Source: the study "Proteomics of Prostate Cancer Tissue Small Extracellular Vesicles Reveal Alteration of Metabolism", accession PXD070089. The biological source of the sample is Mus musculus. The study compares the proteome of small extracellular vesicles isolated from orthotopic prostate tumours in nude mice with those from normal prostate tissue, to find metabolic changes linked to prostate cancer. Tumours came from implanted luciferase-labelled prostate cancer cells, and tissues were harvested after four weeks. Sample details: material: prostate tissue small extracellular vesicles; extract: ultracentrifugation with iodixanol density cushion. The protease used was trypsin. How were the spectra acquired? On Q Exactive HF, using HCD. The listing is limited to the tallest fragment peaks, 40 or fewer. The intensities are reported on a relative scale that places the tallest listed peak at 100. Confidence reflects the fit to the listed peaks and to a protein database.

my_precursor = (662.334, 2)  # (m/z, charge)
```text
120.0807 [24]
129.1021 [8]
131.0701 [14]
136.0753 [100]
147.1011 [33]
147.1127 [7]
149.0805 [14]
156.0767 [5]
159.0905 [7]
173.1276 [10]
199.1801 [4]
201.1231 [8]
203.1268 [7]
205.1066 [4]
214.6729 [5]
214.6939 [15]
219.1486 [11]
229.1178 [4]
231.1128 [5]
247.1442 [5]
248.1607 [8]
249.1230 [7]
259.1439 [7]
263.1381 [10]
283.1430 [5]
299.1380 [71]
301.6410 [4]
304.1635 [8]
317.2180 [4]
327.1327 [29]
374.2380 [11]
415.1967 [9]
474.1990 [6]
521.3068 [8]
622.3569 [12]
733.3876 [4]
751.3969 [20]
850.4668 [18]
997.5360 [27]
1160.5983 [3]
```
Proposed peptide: YYFVETFGGLK - very high
Modifications: none
Chemical formula: C66H90N12O17
Cleavages seen: 9 of 10
Protein: Collagen alpha-6(VI) chain (Col6a6, Q8C6K9)
Taxon: Mus musculus
Observed mass: 1322.653 Da
Matched peaks:
mz,ion
120.0807,immonium F
129.1021,y1-18
136.0753,immonium Y
147.1127,y1
201.1231,internal VE-28
219.1486,internal FV-28
229.1178,internal VE
231.1128,internal TF-18
247.1442,internal FV
249.1230,internal TF
299.1380,a2
317.2180,y3
327.1327,b2
374.2380,y4
474.1990,b3
521.3068,y5
622.3569,y6
733.3876,y7-18
751.3969,y7
850.4668,y8
997.5360,y9
1160.5983,y10